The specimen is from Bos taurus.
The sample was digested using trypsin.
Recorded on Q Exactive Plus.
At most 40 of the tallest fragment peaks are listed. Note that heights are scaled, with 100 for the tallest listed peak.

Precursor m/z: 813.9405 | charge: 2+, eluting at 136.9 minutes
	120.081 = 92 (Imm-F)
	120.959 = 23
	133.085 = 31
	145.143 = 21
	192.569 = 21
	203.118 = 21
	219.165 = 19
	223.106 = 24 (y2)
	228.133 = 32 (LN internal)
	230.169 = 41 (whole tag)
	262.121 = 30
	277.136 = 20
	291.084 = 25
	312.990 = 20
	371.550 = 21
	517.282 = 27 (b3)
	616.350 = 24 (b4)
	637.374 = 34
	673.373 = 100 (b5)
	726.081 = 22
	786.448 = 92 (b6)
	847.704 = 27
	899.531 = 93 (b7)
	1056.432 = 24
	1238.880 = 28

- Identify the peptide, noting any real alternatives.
  [TMT6plex]-ASEVGLLLNFMGF, 99%

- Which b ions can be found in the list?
  b3, b4, b5, b6 and b7.